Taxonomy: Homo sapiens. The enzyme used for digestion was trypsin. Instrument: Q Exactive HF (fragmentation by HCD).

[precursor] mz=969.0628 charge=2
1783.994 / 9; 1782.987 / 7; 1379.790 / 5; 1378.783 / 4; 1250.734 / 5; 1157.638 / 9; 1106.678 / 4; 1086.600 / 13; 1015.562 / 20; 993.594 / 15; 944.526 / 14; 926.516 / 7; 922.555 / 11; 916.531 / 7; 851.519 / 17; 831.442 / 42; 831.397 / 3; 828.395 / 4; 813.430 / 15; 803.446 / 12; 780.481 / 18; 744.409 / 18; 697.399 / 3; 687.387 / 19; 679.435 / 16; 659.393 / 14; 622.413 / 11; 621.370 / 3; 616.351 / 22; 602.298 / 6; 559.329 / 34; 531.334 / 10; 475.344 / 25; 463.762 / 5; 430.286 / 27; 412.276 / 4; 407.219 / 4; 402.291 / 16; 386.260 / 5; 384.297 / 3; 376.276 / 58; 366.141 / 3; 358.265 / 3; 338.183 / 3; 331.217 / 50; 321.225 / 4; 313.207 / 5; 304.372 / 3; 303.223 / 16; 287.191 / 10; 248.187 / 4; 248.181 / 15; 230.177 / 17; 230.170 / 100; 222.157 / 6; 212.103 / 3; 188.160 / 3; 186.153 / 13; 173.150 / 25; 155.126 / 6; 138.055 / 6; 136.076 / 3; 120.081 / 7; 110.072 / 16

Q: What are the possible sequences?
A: [TMT6plex]-TVEGAGSIAAATGFVK[TMT6plex] - 0.99

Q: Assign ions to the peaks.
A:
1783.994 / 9 n/a; 1782.987 / 7 n/a; 1379.790 / 5 y13 13C; 1378.783 / 4 y13; 1250.734 / 5 y11; 1157.638 / 9 b11; 1106.678 / 4 y9; 1086.600 / 13 b10; 1015.562 / 20 b9; 993.594 / 15 y8; 944.526 / 14 b8; 926.516 / 7 b8-H2O; 922.555 / 11 y7; 916.531 / 7 a8; 851.519 / 17 y6; 831.442 / 42 b7; 831.397 / 3 n/a; 828.395 / 4 n/a; 813.430 / 15 b7-H2O; 803.446 / 12 a7; 780.481 / 18 y5; 744.409 / 18 b6; 697.399 / 3 n/a; 687.387 / 19 b5; 679.435 / 16 y4; 659.393 / 14 a5; 622.413 / 11 y3; 621.370 / 3 n/a; 616.351 / 22 b4; 602.298 / 6 n/a; 559.329 / 34 b3; 531.334 / 10 a3; 475.344 / 25 y2; 463.762 / 5 n/a; 430.286 / 27 b2; 412.276 / 4 b2-H2O; 407.219 / 4 n/a; 402.291 / 16 a2; 386.260 / 5 n/a; 384.297 / 3 n/a; 376.276 / 58 y1; 366.141 / 3 n/a; 358.265 / 3 y1-H2O; 338.183 / 3 n/a; 331.217 / 50 b1; 321.225 / 4 n/a; 313.207 / 5 n/a; 304.372 / 3 n/a; 303.223 / 16 a1; 287.191 / 10 n/a; 248.187 / 4 n/a; 248.181 / 15 n/a; 230.177 / 17 n/a; 230.170 / 100 whole tag; 222.157 / 6 n/a; 212.103 / 3 n/a; 188.160 / 3 n/a; 186.153 / 13 n/a; 173.150 / 25 n/a; 155.126 / 6 n/a; 138.055 / 6 n/a; 136.076 / 3 n/a; 120.081 / 7 immonium F; 110.072 / 16 n/a

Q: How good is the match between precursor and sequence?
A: The calculated m/z comes out at 969.0590, for an error of +3.9 ppm.

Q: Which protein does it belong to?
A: Alpha-synuclein (SNCA, P37840), residues 81 to 96.

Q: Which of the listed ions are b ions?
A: b1, b2, b3, b4, b5, b6, b7, b8, b9, b10 and b11.